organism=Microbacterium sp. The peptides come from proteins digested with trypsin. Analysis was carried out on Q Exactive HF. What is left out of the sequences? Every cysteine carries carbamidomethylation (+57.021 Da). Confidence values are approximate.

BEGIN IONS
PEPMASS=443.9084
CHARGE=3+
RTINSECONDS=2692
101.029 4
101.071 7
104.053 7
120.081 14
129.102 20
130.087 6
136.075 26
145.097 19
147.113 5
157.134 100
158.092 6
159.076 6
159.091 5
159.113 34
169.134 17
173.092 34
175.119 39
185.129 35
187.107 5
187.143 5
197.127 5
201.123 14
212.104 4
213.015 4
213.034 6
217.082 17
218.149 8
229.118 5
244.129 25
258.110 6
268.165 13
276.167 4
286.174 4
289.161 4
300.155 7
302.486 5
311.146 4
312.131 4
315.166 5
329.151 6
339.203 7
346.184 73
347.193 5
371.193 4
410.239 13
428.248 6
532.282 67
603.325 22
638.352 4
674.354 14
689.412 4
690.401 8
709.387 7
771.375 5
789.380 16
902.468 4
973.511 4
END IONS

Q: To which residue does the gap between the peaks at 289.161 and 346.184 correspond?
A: The interval measures 57.023 and matches glycine (G), residue mass 57.021.

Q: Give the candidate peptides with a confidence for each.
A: ALTAAIDAASVGNR
Chance of being right: 0.99

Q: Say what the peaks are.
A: 145.097 is internal-TA-28 | 157.134 is a2 | 158.092 is y1-17 | 159.076 is internal-AS | 159.113 is internal-SV-28 | 173.092 is internal-TA | 175.119 is y1 | 185.129 is b2 | 187.107 is internal-SV | 201.123 is internal-ID-28 | 229.118 is internal-ID | 244.129 is internal-TAA | 258.110 is internal-DAA | 268.165 is b3-18 | 286.174 is b3 | 289.161 is y2 | 300.155 is internal-AID | 315.166 is internal-ASVG | 329.151 is y3-17 | 339.203 is b4-18 | 346.184 is y3 | 371.193 is internal-AAID | 410.239 is b5-18 | 428.248 is b5 | 532.282 is y5 | 603.325 is y6 | 638.352 is b7-18 | 674.354 is y7 | 709.387 is b8-18 | 771.375 is y8-18 | 789.380 is y8 | 902.468 is y9 | 973.511 is y10

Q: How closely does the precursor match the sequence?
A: Since the calculated m/z is 443.9089, the error works out to -1.1 ppm.

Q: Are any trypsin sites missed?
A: No site was missed.